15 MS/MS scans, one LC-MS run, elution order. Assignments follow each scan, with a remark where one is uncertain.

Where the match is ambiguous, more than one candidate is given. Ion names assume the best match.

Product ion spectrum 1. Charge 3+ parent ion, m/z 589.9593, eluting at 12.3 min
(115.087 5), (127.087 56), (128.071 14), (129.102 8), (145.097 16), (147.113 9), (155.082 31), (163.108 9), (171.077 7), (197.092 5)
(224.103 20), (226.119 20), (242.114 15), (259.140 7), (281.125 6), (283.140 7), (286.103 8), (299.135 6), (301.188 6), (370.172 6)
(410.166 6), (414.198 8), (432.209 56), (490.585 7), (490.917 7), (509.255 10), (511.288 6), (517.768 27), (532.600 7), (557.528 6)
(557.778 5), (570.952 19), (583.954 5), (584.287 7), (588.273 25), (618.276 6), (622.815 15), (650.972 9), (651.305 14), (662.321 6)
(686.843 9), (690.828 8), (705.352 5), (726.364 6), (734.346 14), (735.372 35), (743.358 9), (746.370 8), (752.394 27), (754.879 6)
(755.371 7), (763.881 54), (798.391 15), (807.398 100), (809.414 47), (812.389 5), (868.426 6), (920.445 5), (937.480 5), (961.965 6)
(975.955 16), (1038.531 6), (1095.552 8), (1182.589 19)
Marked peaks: 147.113 y1; 432.209 y4; 618.276 y6; 746.370 y7; 622.815 y12^2; 686.843 y13^2; 735.372 y14^2; 763.881 y15^2; 807.398 y16^2; 570.952 y17^3; 155.082 b2; 242.114 b3; 299.135 b4; 129.102 y1-H2O; 414.198 y4-H2O; 726.364 y14-H2O^2; 754.879 y15-H2O^2; 755.371 y15-NH3^2; 798.391 y16-H2O^2; 224.103 b3-H2O; 127.087 a2; 583.954 precursor-H2O^3; 584.287 precursor-NH3^3; 171.077 P(ox)G internal; 226.119 PQ internal; 283.140 GPQ internal; 286.103 P(ox)GD internal; 370.172 SGPQ internal
Assignment: GPSGPQGIRGDKGEP(ox)GDK (leaning)

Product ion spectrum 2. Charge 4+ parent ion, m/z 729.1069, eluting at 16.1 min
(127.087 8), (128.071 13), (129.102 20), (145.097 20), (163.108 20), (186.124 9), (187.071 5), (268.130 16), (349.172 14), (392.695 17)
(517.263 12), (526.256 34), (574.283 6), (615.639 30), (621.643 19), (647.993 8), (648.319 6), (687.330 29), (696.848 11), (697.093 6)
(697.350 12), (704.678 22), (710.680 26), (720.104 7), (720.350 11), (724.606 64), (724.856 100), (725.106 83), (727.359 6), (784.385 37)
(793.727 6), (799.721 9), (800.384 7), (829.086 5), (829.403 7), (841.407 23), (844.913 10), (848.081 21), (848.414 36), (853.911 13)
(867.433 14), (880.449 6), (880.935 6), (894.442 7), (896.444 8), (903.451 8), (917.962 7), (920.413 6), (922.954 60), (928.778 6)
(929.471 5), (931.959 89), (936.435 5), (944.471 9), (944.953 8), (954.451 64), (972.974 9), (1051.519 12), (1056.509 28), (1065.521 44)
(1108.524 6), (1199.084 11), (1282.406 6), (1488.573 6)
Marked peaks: none made
Assignment: no peptide assigned

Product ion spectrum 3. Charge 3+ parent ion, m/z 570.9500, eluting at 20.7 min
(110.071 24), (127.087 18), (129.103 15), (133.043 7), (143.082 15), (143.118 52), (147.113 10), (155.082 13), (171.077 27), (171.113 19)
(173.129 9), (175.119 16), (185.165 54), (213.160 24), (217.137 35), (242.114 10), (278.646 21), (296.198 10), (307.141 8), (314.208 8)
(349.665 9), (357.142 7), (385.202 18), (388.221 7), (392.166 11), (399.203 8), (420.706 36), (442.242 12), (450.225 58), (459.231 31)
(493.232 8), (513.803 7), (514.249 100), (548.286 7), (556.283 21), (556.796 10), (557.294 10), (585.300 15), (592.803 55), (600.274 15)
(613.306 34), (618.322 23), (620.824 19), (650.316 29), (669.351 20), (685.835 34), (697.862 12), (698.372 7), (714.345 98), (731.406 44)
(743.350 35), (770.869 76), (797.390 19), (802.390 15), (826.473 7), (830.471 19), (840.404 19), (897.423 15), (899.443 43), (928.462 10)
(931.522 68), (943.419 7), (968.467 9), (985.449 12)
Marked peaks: 175.119 y1; 459.231 y4; 556.283 y5; 278.646 y5^2; 613.306 y6; 592.803 y12^2; 650.316 y13^2; 685.835 y14^2; 714.345 y15^2; 770.869 y16^2; 514.249 y16^3; 171.113 b2; 143.118 a2; 242.114 P(ox)GA internal; 357.142 P(ox)GAD internal
Assignment: GLP(ox)GADGRAGVMGPP(ox)GNR (leaning)

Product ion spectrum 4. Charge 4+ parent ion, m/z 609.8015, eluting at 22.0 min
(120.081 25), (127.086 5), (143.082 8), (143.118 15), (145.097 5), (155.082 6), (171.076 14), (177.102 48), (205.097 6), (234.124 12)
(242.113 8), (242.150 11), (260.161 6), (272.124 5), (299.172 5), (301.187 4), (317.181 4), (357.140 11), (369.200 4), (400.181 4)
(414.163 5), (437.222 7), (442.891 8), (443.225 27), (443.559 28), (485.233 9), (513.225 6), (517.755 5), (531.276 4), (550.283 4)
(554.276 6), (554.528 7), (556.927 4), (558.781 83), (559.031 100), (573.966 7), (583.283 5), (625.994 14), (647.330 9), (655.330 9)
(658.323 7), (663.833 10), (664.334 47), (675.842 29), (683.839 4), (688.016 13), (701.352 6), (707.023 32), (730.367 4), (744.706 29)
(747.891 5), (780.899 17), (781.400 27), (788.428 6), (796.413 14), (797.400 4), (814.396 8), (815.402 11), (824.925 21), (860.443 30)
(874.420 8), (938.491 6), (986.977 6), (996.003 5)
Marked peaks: 260.161 y2; 317.181 y3; 437.222 y14^3; 683.839 y15^2; 747.891 y16^2; 796.413 y17^2; 531.276 y17^3; 824.925 y18^2; 550.283 y18^3; 860.443 y19^2; 573.966 y19^3; 938.491 y21^2; 625.994 y21^3; 996.003 y22^2; 664.334 y22^3; 688.016 y23^3; 707.023 y24^3; 744.706 y25^3; 558.781 y25^4; 205.097 b2; 242.150 y2-H2O; 299.172 y3-H2O; 554.276 y12-H2O^2; 177.102 a2; 242.113 P(ox)GA internal; 272.124 DGV internal; 357.140 P(ox)GAD internal; 414.163 P(ox)GADG internal; 120.081 F immonium; 559.031 y25^4 iso1
Assignment: GFP(ox)GADGVAGPKGPSGERGAP(ox)GPAGP(ox)K (doubtful)

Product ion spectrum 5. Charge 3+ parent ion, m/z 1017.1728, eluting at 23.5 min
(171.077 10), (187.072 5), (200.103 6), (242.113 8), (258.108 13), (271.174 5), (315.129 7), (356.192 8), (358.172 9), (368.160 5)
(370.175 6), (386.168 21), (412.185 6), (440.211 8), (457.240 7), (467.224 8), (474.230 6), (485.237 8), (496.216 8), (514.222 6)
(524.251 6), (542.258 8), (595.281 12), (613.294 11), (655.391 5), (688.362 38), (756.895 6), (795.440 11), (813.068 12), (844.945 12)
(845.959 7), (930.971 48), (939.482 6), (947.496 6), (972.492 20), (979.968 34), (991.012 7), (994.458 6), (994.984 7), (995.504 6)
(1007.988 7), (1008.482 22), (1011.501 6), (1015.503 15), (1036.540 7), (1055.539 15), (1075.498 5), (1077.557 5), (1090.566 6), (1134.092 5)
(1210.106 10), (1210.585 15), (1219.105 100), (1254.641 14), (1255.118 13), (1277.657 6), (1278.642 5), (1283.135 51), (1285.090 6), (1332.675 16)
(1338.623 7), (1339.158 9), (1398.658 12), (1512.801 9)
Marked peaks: 688.362 y7; 1512.801 y16; 756.895 y16^2; 947.496 y21^2; 991.012 y22^2; 1090.566 y25^2; 1134.092 y26^2; 1219.105 y28^2; 1254.641 y29^2; 1283.135 y30^2; 1332.675 y31^2; 187.072 b2; 258.108 b3; 315.129 b4; 386.168 b5; 485.237 b6; 542.258 b7; 613.294 b8; 1210.106 y28-H2O^2; 1210.585 y28-NH3^2; 368.160 b5-H2O; 467.224 b6-H2O; 524.251 b7-H2O; 595.281 b8-H2O; 358.172 a5; 457.240 a6; 1011.501 precursor-NH3^3; 171.077 P(ox)G internal; 200.103 AGA internal; 242.113 GAP(ox) internal; 356.192 P(ox)GGK internal
Assignment: GEAGAVGAP(ox)GSAGASGPGGLP(ox)GERGAAGIP(ox)GGKGEK (doubtful)

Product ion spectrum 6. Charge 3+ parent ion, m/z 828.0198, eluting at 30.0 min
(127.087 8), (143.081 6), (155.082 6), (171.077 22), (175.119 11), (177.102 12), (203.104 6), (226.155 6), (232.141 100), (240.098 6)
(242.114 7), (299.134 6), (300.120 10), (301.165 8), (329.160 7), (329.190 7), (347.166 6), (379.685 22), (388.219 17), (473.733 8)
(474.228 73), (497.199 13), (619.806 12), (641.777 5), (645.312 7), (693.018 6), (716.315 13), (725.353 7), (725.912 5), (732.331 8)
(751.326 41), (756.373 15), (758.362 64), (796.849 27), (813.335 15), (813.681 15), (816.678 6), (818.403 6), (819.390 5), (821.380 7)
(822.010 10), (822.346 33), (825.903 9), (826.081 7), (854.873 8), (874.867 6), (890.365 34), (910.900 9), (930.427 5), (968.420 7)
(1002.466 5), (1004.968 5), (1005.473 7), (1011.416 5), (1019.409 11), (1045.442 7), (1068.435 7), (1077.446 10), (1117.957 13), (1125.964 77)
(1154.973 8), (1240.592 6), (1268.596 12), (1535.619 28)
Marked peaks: 175.119 y1; 232.141 y2; 347.166 y3; 474.228 y8^2; 732.331 y12^2; 796.849 y13^2; 910.900 y15^2; 968.420 y16^2; 751.326 y18^3; 890.365 b7; 1019.409 b8; 1535.619 b12; 874.867 b14^2; 1011.416 b16^2; 1068.435 b17^2; 1125.964 b18^2; 329.160 y3-H2O; 930.427 y8-NH3; 1045.442 y9-NH3; 1117.957 y18-NH3^2; 203.104 a2; 822.010 precursor-H2O^3; 822.346 precursor-NH3^3
Assignment: TEC(cam)RDIDEC(cam)LQN(deam)GRIC(cam)NN(deam)GR (confident)

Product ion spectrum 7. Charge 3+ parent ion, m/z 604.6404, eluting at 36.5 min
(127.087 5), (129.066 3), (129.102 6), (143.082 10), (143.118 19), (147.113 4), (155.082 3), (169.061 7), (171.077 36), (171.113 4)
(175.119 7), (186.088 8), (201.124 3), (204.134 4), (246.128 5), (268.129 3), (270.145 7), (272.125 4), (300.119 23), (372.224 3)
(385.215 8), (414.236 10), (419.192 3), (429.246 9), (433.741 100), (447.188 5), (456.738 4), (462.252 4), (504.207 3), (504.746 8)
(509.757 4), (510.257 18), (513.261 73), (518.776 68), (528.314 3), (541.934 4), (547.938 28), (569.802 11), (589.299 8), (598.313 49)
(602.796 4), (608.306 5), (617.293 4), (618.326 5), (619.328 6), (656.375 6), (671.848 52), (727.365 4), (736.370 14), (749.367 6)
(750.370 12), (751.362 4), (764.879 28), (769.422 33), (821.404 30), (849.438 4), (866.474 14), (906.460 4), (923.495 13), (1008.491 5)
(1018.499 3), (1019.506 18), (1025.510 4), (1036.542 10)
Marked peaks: 175.119 y1; 456.738 y9^2; 1025.510 y10; 513.261 y10^2; 569.802 y11^2; 598.313 y12^2; 671.848 y13^2; 736.370 y14^2; 764.879 y15^2; 510.257 y15^3; 821.404 y16^2; 547.938 y16^3; 171.113 b2; 617.293 b6; 1008.491 y10-NH3; 504.746 y10-NH3^2; 727.365 y14-H2O^2; 143.118 a2; 589.299 a6; 906.460 precursor^2; 300.119 P(ox)GE internal; 447.188 P(ox)GEF internal; 504.207 P(ox)GEFG internal
Assignment: GLP(ox)GEFGLP(ox)GP(ox)AGPRGER (doubtful) or GLP(ox)GEFGLP(ox)GPAGP(ox)RGER (doubtful)
These differ only in where the modification sits.

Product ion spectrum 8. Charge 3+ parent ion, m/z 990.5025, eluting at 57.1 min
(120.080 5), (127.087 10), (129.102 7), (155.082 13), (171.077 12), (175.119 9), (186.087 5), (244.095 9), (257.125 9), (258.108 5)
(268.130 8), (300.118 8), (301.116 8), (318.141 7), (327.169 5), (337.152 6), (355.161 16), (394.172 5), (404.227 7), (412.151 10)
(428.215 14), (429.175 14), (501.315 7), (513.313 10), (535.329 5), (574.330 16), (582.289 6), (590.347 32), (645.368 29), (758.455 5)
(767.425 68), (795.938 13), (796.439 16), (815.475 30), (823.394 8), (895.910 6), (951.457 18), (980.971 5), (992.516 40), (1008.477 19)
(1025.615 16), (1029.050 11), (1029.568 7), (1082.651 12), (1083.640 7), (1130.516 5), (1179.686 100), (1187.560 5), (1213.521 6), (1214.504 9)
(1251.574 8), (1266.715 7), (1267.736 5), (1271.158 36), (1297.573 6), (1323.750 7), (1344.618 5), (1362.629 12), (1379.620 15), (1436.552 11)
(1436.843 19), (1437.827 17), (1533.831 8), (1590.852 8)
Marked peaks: 175.119 y1; 404.227 y4; 574.330 y6; 645.368 y7; 758.455 y8; 815.475 y9; 1025.615 y11; 513.313 y11^2; 1082.651 y12; 1179.686 y13; 590.347 y13^2; 1266.715 y14; 1323.750 y15; 1533.831 y17; 767.425 y17^2; 1590.852 y18; 795.938 y18^2; 1029.050 y23^2; 1271.158 y28^2; 244.095 b3; 301.116 b4; 429.175 b5; 1251.574 b14; 1379.620 b15; 895.910 b20^2; 412.151 b5-NH3; 127.087 GP-CO internal; 155.082 GP internal; 171.077 P(ox)G internal; 186.087 GQ internal; 257.125 AGQ internal; 258.108 P(ox)GS internal; 268.130 GPP(ox) internal; 300.118 P(ox)GE internal; 355.161 PP(ox)GS internal; 428.215 P(ox)GEK internal; 535.329 PGPLGI internal; 582.289 P(ox)GEKGP internal; 796.439 y18^2 iso1
Assignment: GDAGQP(ox)GEKGPP(ox)GAQGPP(ox)GSPGPLGIAGLTGAR (leaning)

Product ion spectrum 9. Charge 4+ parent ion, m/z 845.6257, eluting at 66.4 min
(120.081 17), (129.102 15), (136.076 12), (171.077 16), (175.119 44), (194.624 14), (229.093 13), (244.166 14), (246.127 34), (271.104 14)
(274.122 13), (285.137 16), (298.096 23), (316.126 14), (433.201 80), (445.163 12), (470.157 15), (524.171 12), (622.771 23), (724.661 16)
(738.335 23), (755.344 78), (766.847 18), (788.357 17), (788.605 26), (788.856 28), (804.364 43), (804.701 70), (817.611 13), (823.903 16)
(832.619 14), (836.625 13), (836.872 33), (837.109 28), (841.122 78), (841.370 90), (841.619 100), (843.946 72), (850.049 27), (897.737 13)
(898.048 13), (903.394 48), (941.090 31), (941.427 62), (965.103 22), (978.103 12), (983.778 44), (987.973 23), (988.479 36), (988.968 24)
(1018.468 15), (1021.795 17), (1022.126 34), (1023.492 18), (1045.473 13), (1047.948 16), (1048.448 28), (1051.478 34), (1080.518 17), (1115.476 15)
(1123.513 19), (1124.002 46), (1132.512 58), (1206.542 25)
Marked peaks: 175.119 y1; 194.624 y3^2; 433.201 y7^2; 622.771 y10^2; 1132.512 y18^2; 755.344 y18^3; 804.364 y19^3; 850.049 y20^3; 903.394 y21^3; 941.090 y22^3; 983.778 y24^3; 1021.795 y25^3; 788.357 y26^4; 229.093 b3; 316.126 b4; 1115.476 b11; 1123.513 y18-H2O^2; 1124.002 y18-NH3^2; 470.157 b6-NH3; 841.122 precursor-NH3^4; 445.163 C(cam)HF internal; 120.081 F immonium; 136.076 Y immonium; 788.605 y26^4 iso1; 788.856 y26^4 iso2; 804.701 y19^3 iso1; 841.370 precursor-NH3^4 iso1; 841.619 precursor-NH3^4 iso2; 941.427 y22^3 iso1; 1022.126 y25^3 iso1
Assignment: GGNSNGALC(cam)HFPFLYNNRN(deam)YTDC(cam)TSEGRR selected as M+1 (leaning) or GGNSN(deam)GALC(cam)HFPFLYNNRN(deam)YTDC(cam)TSEGRR (doubtful)
Either deamidation, or the instrument picked a heavier isotope.

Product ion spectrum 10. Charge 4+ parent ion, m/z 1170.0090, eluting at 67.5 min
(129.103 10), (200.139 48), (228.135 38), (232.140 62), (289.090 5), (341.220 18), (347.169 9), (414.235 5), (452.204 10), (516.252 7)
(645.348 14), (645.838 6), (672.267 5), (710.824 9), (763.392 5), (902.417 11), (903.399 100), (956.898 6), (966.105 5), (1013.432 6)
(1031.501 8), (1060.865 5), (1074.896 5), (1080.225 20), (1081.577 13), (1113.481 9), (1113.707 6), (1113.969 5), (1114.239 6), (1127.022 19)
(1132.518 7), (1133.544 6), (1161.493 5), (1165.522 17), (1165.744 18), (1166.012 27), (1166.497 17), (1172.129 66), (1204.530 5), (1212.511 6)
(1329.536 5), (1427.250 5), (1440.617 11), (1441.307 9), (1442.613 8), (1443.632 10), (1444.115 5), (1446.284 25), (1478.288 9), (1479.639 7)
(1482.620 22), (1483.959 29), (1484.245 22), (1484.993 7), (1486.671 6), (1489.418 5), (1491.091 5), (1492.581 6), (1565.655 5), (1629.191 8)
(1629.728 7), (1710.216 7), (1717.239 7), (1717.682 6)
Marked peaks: 232.140 y2; 347.169 y3; 903.399 y8; 452.204 y8^2; 1031.501 y9; 516.252 y9^2; 710.824 y12^2; 1212.511 y21^2; 228.135 b2; 341.220 b3; 1127.022 b19^2; 1717.239 y30-NH3^2; 200.139 a2; 1165.522 precursor-NH3^4; 672.267 PGIC(cam)EN(deam) internal
Assignment: NLIGTYMC(cam)IC(cam)GPGYQRRPDGEGC(cam)IDENEC(cam)QTKPGIC(cam)EN(deam)GR selected as M+1 (doubtful) or NLIGTYMC(cam)IC(cam)GPGYQRRPDGEGC(cam)IDEN(deam)EC(cam)QTKPGIC(cam)EN(deam)GR (doubtful)
Either deamidation, or the instrument picked a heavier isotope.

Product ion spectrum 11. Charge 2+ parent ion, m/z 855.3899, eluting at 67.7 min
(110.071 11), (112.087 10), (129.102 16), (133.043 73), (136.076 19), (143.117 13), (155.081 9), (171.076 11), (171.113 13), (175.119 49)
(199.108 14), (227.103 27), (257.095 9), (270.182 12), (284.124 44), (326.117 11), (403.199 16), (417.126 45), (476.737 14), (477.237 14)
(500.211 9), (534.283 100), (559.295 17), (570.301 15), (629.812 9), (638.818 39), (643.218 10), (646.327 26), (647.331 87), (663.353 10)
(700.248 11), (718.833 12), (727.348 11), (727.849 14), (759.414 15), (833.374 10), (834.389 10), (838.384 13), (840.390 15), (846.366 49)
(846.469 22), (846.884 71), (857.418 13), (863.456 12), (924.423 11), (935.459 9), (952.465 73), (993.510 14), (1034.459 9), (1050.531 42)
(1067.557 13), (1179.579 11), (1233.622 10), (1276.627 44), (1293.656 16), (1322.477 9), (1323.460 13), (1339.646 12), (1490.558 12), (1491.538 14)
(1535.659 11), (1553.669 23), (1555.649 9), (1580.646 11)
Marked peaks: 175.119 y1; 663.353 y6; 1067.557 y10; 534.283 y10^2; 1293.656 y12; 647.331 y12^2; 727.348 y13^2; 257.095 b2; 417.126 b3; 643.218 b5; 700.248 b6; 1535.659 b14; 559.295 y5-NH3; 646.327 y6-NH3; 759.414 y7-NH3; 993.510 y9-NH3; 1050.531 y10-NH3; 1179.579 y11-NH3; 1276.627 y12-NH3; 638.818 y12-NH3^2; 718.833 y13-NH3^2; 846.884 precursor-NH3^2; 199.108 PE-CO internal; 227.103 PE internal; 284.124 PEG internal; 112.087 R-NH3 immonium; 133.043 C(cam) immonium; 727.849 y13^2 iso1
Assignment: C(pyrocam)LC(cam)PEGFSLSSTGRR (leaning)

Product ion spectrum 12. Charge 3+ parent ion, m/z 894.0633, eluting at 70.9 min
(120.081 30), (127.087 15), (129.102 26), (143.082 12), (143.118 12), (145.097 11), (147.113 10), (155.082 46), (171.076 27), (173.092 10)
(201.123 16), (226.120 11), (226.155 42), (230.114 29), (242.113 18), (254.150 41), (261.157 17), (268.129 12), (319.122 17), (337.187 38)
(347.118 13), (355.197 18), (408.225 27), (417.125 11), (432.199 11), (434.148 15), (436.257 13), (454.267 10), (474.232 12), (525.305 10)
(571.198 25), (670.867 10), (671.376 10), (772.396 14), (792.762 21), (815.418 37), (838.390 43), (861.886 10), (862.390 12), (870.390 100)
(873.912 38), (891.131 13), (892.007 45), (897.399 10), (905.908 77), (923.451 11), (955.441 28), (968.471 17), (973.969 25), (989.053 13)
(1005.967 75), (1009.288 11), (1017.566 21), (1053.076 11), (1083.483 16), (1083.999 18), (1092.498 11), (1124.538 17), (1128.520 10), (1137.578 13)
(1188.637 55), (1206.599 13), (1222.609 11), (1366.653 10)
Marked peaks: 147.113 y1; 261.157 y2; 408.225 y3; 1206.599 y10; 1366.653 y11; 905.908 y15^2; 955.441 y16^2; 1005.967 y17^2; 1083.999 y19^2; 417.125 b3; 571.198 b5; 870.390 b8; 129.102 y1-H2O; 861.886 y14-NH3^2; 873.912 y15-CH4SO^2; 897.399 y15-NH3^2; 923.451 y16-CH4SO^2; 973.969 y17-CH4SO^2; 242.113 SPG internal; 254.150 PGV internal; 355.197 PGVT internal; 454.267 PGVTV internal; 474.232 RSTE internal; 525.305 PGVTVA internal; 120.081 F immonium; 862.390 y14-NH3^2 iso1
Assignment: C(pyrocam)WSPGVTVAPEM(ox)C(cam)PIRSTEDFNK (tentative) or C(pyrocam)WSPGVTVAP(ox)EMC(cam)PIRSTEDFNK (doubtful) or C(pyrocam)WSPGVTVAPEMC(cam)P(ox)IRSTEDFNK (doubtful)
These differ only in where the modification sits.

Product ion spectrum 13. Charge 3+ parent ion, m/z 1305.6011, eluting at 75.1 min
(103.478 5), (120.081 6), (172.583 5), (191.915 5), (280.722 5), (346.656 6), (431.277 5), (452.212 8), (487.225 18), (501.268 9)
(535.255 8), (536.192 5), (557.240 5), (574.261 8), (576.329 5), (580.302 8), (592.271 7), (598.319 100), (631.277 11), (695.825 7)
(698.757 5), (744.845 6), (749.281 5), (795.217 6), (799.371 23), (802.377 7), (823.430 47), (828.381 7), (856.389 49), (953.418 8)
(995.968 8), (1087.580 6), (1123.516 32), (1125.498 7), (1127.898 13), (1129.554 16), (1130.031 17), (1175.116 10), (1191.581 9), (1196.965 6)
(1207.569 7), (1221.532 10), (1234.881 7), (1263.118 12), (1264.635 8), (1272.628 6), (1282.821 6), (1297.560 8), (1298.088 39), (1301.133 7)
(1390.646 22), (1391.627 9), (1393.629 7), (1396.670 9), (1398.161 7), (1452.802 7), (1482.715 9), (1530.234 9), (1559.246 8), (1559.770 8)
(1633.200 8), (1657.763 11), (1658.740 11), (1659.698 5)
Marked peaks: 501.268 y4; 598.319 y5; 823.430 y7; 995.968 y18^2; 1129.554 y21^2; 1263.118 y24^2; 1396.670 y27^2; 1530.234 y30^2; 487.225 b5; 574.261 b6; 631.277 b7; 799.371 b9; 856.389 b10; 1123.516 b13; 1390.646 b16; 695.825 b16^2; 1657.763 b19; 580.302 y5-H2O; 557.240 b6-NH3; 452.212 PPQE internal; 535.255 PP(ox)GP(ox)PG internal; 120.081 F immonium
Assignment: GRTGDSGPAGPP(ox)GP(ox)PGP(ox)PGP(ox)PGPPSGGYDFSFLPQPPQEK (doubtful) or GRTGDSGPAGP(ox)PGPP(ox)GP(ox)PGP(ox)PGPPSGGYDFSFLPQPPQEK (doubtful) or GRTGDSGPAGP(ox)PGP(ox)PGP(ox)PGPP(ox)GPPSGGYDFSFLPQPPQEK (doubtful) or GRTGDSGPAGP(ox)PGP(ox)PGPP(ox)GP(ox)PGPPSGGYDFSFLPQPPQEK (doubtful)
These differ only in where the modification sits.

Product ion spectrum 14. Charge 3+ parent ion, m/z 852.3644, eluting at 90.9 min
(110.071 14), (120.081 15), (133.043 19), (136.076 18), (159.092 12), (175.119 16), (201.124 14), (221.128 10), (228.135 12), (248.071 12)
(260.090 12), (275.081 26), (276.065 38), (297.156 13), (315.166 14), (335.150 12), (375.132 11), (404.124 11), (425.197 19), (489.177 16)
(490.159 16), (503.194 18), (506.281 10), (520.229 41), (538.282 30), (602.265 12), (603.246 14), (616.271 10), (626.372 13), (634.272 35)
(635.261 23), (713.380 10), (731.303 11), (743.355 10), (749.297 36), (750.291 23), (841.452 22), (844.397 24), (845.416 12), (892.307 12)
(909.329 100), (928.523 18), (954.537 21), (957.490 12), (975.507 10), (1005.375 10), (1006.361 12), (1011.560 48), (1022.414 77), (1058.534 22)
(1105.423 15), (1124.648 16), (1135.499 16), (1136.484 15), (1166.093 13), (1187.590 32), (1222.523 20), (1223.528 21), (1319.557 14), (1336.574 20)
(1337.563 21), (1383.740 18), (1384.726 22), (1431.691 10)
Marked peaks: 175.119 y1; 335.150 y2; 520.229 y4; 634.272 y5; 749.297 y6; 909.329 y7; 1022.414 y8; 1135.499 y9; 1222.523 y10; 1336.574 y11; 276.065 b2; 375.132 b3; 490.159 b4; 603.246 b5; 1006.361 b8; 1105.423 b9; 892.307 y7-NH3; 1319.557 y11-NH3; 248.071 a2; 201.124 SL internal; 228.135 IN internal; 297.156 LNS-H2O internal; 315.166 LNS internal; 404.124 NEC(cam) internal; 503.194 NEC(cam)V internal; 133.043 C(cam) immonium; 1223.528 y10 iso1
Assignment: N(deam)C(cam)VDINEC(cam)VLNSLLC(cam)DNGQC(cam)R selected as M+1 (fairly confident)

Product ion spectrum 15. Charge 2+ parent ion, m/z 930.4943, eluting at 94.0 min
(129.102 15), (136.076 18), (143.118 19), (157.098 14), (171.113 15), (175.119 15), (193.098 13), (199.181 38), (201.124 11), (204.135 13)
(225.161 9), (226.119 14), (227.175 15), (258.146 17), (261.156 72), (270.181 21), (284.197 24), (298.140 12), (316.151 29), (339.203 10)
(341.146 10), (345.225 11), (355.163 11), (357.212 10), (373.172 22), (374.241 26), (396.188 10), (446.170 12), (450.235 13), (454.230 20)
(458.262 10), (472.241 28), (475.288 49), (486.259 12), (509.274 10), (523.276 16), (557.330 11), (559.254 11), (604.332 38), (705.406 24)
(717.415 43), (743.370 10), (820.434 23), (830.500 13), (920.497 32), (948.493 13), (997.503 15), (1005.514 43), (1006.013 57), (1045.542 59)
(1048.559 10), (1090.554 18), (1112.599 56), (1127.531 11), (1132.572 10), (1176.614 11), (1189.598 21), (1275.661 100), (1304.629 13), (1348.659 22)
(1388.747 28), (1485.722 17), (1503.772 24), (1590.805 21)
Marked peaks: 204.135 y2; 261.156 y3; 374.241 y4; 475.288 y5; 604.332 y6; 717.415 y7; 830.500 y8; 1112.599 y11; 1275.661 y12; 1388.747 y13; 1503.772 y14; 1590.805 y15; 157.098 b2; 270.181 b3; 357.212 b4; 472.241 b5; 458.262 y5-NH3; 339.203 b4-H2O; 454.230 b5-H2O; 129.102 a2; 143.118 GL-CO internal; 171.113 GL internal; 199.181 IL-CO internal; 201.124 LS internal; 227.175 IL internal; 258.146 GLS internal; 298.140 LSD-H2O internal; 316.151 LSD internal; 373.172 GLSD internal; 396.188 N(-nh3)GQI internal; 446.170 YN(-nh3)GQ internal; 136.076 Y immonium
Assignment: VGLSDLYN(-nh3)GQILETIGGK (tentative) or VGLSDLYNGQ(-nh3)ILETIGGK (doubtful)
These differ only in where the modification sits.

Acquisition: Sampled organism(s): Mus musculus. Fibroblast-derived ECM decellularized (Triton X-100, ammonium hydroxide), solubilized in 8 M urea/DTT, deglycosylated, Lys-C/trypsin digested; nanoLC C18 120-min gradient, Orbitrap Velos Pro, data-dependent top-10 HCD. The sample: material: extracellular matrix deposited by neonatal dermal fibroblasts; genotype: Spag17 heterozygous; extract: decellularized matrix, urea solubilized, deglycosylated, Lys-C/trypsin digest. The digest was prepared with trypsin. The data come from LTQ Orbitrap Velos.